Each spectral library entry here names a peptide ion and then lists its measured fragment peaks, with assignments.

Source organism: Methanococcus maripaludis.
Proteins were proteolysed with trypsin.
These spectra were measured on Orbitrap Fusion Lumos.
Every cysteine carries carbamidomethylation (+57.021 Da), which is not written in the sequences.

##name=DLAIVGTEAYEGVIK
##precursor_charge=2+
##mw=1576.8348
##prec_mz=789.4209
> m/z = 129.101; abundance = 24; ann = y1-H2O
> m/z = 130.064; abundance = 22
> m/z = 147.112; abundance = 36; ann = y1
> m/z = 157.133; abundance = 67; ann = int LA-CO
> m/z = 159.091; abundance = 107
> m/z = 182.044; abundance = 28
> m/z = 185.127; abundance = 34; ann = int LA
> m/z = 185.164; abundance = 43; ann = int IV-CO
> m/z = 187.107; abundance = 40
> m/z = 191.065; abundance = 32
> m/z = 199.071; abundance = 22
> m/z = 201.122; abundance = 390; ann = a2
> m/z = 213.159; abundance = 28; ann = int IV
> m/z = 215.102; abundance = 30
> m/z = 217.081; abundance = 68
> m/z = 229.117; abundance = 493; ann = b2
> m/z = 255.134; abundance = 33
> m/z = 260.196; abundance = 51; ann = y2
> m/z = 263.069; abundance = 45
> m/z = 290.134; abundance = 48
> m/z = 300.155; abundance = 999; ann = b3
> m/z = 316.150; abundance = 37
> m/z = 320.090; abundance = 74
> m/z = 346.089; abundance = 31
> m/z = 369.177; abundance = 29
> m/z = 385.244; abundance = 61; ann = a4
> m/z = 387.186; abundance = 25; ann = int VGTE
> m/z = 399.223; abundance = 65; ann = int EGVI
> m/z = 403.160; abundance = 57
> m/z = 404.214; abundance = 38
> m/z = 405.178; abundance = 91
> m/z = 413.238; abundance = 271; ann = b4
> m/z = 416.286; abundance = 121; ann = y4
> m/z = 433.175; abundance = 72
> m/z = 440.213; abundance = 24
> m/z = 448.138; abundance = 31
> m/z = 458.225; abundance = 30
> m/z = 506.209; abundance = 32
> m/z = 512.306; abundance = 61; ann = b5
> m/z = 532.242; abundance = 60
> m/z = 545.328; abundance = 57; ann = y5
> m/z = 573.258; abundance = 24
> m/z = 631.311; abundance = 48
> m/z = 658.234; abundance = 26
> m/z = 708.391; abundance = 71; ann = y6
> m/z = 745.348; abundance = 22
> m/z = 758.343; abundance = 27
> m/z = 771.333; abundance = 48
> m/z = 779.425; abundance = 94; ann = y7
> m/z = 807.352; abundance = 48
> m/z = 816.390; abundance = 53
> m/z = 870.407; abundance = 48
> m/z = 887.428; abundance = 95
> m/z = 906.419; abundance = 23
> m/z = 908.469; abundance = 84; ann = y8
> m/z = 1009.516; abundance = 106; ann = y9
> m/z = 1048.526; abundance = 51; ann = y10-H2O
> m/z = 1066.538; abundance = 601; ann = y10
> m/z = 1073.509; abundance = 25
> m/z = 1147.597; abundance = 51; ann = y11-H2O
> m/z = 1165.605; abundance = 486; ann = y11
> m/z = 1278.692; abundance = 56; ann = y12
> m/z = 1279.691; abundance = 63; ann = y12 13C
> m/z = 1289.578; abundance = 34
END
Probability correct: 99%

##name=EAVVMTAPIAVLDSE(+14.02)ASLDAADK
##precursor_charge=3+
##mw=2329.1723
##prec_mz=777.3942
> m/z = 116.070; abundance = 84
> m/z = 147.112; abundance = 81; ann = y1
> m/z = 155.081; abundance = 57
> m/z = 173.091; abundance = 146; ann = a2
> m/z = 183.075; abundance = 168; ann = b2-H2O
> m/z = 183.148; abundance = 194; ann = int PI-CO
> m/z = 201.086; abundance = 398; ann = b2
> m/z = 211.143; abundance = 125; ann = int PI
> m/z = 229.117; abundance = 95; ann = int LD
> m/z = 254.149; abundance = 122
> m/z = 262.139; abundance = 233; ann = y2
> m/z = 282.144; abundance = 149; ann = b3-H2O
> m/z = 282.180; abundance = 314; ann = int API
> m/z = 298.139; abundance = 77
> m/z = 300.154; abundance = 415; ann = b3
> m/z = 316.149; abundance = 98; ann = y3-NH3
> m/z = 328.185; abundance = 67; ann = int VLD
> m/z = 333.176; abundance = 199; ann = y3
> m/z = 353.217; abundance = 178; ann = int APIA
> m/z = 371.229; abundance = 64; ann = a4
> m/z = 381.211; abundance = 204; ann = b4-H2O
> m/z = 381.251; abundance = 115
> m/z = 385.188; abundance = 58
> m/z = 387.187; abundance = 72; ann = y4-NH3
> m/z = 399.222; abundance = 189; ann = b4
> m/z = 400.206; abundance = 88
> m/z = 404.212; abundance = 375; ann = y4
> m/z = 431.196; abundance = 65
> m/z = 436.253; abundance = 63
> m/z = 492.263; abundance = 113
> m/z = 494.333; abundance = 61; ann = int PIAVL
> m/z = 512.250; abundance = 80; ann = b5-H2O
> m/z = 519.239; abundance = 355; ann = y5
> m/z = 530.258; abundance = 111; ann = b5
> m/z = 535.322; abundance = 70
> m/z = 553.303; abundance = 122
> m/z = 585.286; abundance = 84
> m/z = 595.294; abundance = 79
> m/z = 609.359; abundance = 116; ann = int PIAVLD
> m/z = 613.302; abundance = 108; ann = b6-H2O
> m/z = 631.309; abundance = 81; ann = b6
> m/z = 632.322; abundance = 256; ann = y6
> m/z = 666.338; abundance = 128
> m/z = 680.394; abundance = 68
> m/z = 684.342; abundance = 308
> m/z = 702.346; abundance = 237; ann = b7
> m/z = 719.354; abundance = 680; ann = y7
> m/z = 790.390; abundance = 873; ann = y8
> m/z = 814.918; abundance = 131; ann = y16++
> m/z = 912.479; abundance = 112; ann = b9
> m/z = 933.448; abundance = 299; ann = y9
> m/z = 965.507; abundance = 100; ann = b10-H2O
> m/z = 983.518; abundance = 173; ann = b10
> m/z = 1020.478; abundance = 509; ann = y10
> m/z = 1064.569; abundance = 63; ann = b11-H2O
> m/z = 1082.580; abundance = 114; ann = b11
> m/z = 1117.494; abundance = 127; ann = y11-H2O
> m/z = 1121.488; abundance = 88
> m/z = 1135.504; abundance = 999; ann = y11
> m/z = 1230.574; abundance = 94; ann = y12-H2O
> m/z = 1248.587; abundance = 534; ann = y12
> m/z = 1347.652; abundance = 176; ann = y13
> m/z = 1418.688; abundance = 147; ann = y14
> m/z = 1628.820; abundance = 83; ann = y16
END
Probability correct: 90%

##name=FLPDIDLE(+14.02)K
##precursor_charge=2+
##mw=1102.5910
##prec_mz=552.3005
> m/z = 84.044; abundance = 26
> m/z = 84.080; abundance = 37; ann = K-NH3 immonium
> m/z = 86.096; abundance = 284; ann = L/I immonium
> m/z = 116.070; abundance = 44
> m/z = 120.080; abundance = 705; ann = F immonium
> m/z = 129.101; abundance = 72; ann = y1-H2O
> m/z = 130.085; abundance = 63; ann = y1-NH3
> m/z = 136.075; abundance = 39
> m/z = 143.118; abundance = 20
> m/z = 147.112; abundance = 110; ann = y1
> m/z = 171.148; abundance = 46
> m/z = 175.118; abundance = 35
> m/z = 178.297; abundance = 46
> m/z = 185.091; abundance = 74; ann = int PD-CO
> m/z = 185.164; abundance = 23
> m/z = 187.143; abundance = 18
> m/z = 199.143; abundance = 32
> m/z = 199.180; abundance = 28
> m/z = 200.139; abundance = 19
> m/z = 201.123; abundance = 37; ann = int DI-CO
> m/z = 213.086; abundance = 222; ann = int PD
> m/z = 227.174; abundance = 28
> m/z = 228.134; abundance = 40
> m/z = 229.117; abundance = 41; ann = int DI
> m/z = 229.154; abundance = 18; ann = int LE(+14.02)-CO
> m/z = 233.164; abundance = 999; ann = a2
> m/z = 254.149; abundance = 19
> m/z = 257.150; abundance = 18; ann = int LE(+14.02)
> m/z = 258.145; abundance = 21
> m/z = 261.159; abundance = 171; ann = b2
> m/z = 272.160; abundance = 50; ann = y2-H2O
> m/z = 282.180; abundance = 32
> m/z = 290.170; abundance = 76; ann = y2
> m/z = 298.175; abundance = 26
> m/z = 299.207; abundance = 23
> m/z = 313.223; abundance = 29
> m/z = 322.186; abundance = 29
> m/z = 326.170; abundance = 71; ann = int LPD
> m/z = 327.202; abundance = 48
> m/z = 341.217; abundance = 121
> m/z = 342.202; abundance = 36; ann = int IDL
> m/z = 344.144; abundance = 49; ann = int DID
> m/z = 372.177; abundance = 31; ann = int DLE(+14.02)
> m/z = 395.264; abundance = 58
> m/z = 403.254; abundance = 137; ann = y3
> m/z = 412.291; abundance = 58
> m/z = 422.225; abundance = 775; ann = y7++
> m/z = 426.307; abundance = 41
> m/z = 440.285; abundance = 104
> m/z = 441.196; abundance = 262; ann = int PDID
> m/z = 454.301; abundance = 72
> m/z = 478.768; abundance = 22; ann = y8++
> m/z = 508.347; abundance = 20
> m/z = 518.281; abundance = 107; ann = y4
> m/z = 525.373; abundance = 48
> m/z = 526.285; abundance = 106
> m/z = 554.279; abundance = 114; ann = int PDIDL
> m/z = 631.363; abundance = 209; ann = y5
> m/z = 669.343; abundance = 35
> m/z = 697.338; abundance = 55; ann = int PDIDLE(+14.02)
> m/z = 722.405; abundance = 26
> m/z = 746.390; abundance = 242; ann = y6
> m/z = 843.442; abundance = 883; ann = y7
> m/z = 906.523; abundance = 45
END
Probability correct: 90%